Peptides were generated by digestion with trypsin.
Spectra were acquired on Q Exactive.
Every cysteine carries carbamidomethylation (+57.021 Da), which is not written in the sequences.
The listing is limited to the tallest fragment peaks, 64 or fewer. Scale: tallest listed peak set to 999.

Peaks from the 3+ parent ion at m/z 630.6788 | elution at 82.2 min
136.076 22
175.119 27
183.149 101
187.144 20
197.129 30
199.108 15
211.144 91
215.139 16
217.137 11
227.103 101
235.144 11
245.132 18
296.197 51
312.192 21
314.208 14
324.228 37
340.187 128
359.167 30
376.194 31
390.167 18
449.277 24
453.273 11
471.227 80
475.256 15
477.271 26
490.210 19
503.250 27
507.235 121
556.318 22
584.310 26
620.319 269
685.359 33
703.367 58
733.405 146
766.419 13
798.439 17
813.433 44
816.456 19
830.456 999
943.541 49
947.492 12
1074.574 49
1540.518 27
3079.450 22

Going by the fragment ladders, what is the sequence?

Converting the precursor at m/z 630.6788 (3+) to neutral mass gives 1889.015 Da.

The y series goes from the C-terminus, and its starting value is water plus a proton (19.018):
y1 175.119: +156.101 = R
y3 376.194: +201.075 = tentatively N + S, order unknown
y4 507.235: +131.041 = M
y5 620.319: +113.084 = L/I
y6 733.405: +113.086 = L/I
y7 830.456: +97.051 = P
y8 943.541: +113.085 = L/I
y9 1074.574: +131.033 = M
The last y ion falls 815.45 short of MH+, which corresponds to a gap (residues unknown)

b-ion series, N-terminus onward, starting at 1.007 (a proton):
b2 215.139: +214.132 = tentatively L/I + T, order unknown
b3 314.208: +99.069 = V
b4 477.271: +163.063 = Y
b6 703.367: +226.096 = tentatively E + P, order unknown
b7 816.456: +113.089 = L/I
b8 947.492: +131.036 = M

Reading, N- to C-terminus: <214.132>VY<226.096>LMLPLLM<201.075>R (unresolved stretches are given as masses). I and L are not distinguished.

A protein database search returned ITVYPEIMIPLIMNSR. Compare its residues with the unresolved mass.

214.132 Da is IT, whose residues add up to 214.132.
226.096 Da is PE, whose residues add up to 226.095.
201.075 Da is NS, whose residues add up to 201.075.
The whole peptide comes to 1889.015 Da, against 1889.015 measured.

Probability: 99%
Identified fragments: y1 175.119, y3 376.194, y4 507.235, y5 620.319, y6 733.405, y7 830.456, y8 943.541, y9 1074.574, b2 215.139, b3 314.208, b4 477.271, b6 703.367, b7 816.456, b8 947.492, y3-NH3 359.167, y4-NH3 490.210, y7-NH3 813.433, b2-H2O 197.129, b3-H2O 296.197, b5-H2O 556.318, b6-H2O 685.359, b7-H2O 798.439, a2 187.144, a4 449.277, internal IP-CO 183.149, internal PE-CO 199.108, internal IP 211.144, internal IM-CO 217.137, internal PE 227.103, internal IM 245.132, internal IPL 324.228, internal PEI 340.187, internal YPE 390.167, internal PEIM 471.227, internal YPEI 503.250, internal PEIMI 584.310, Y immonium 136.076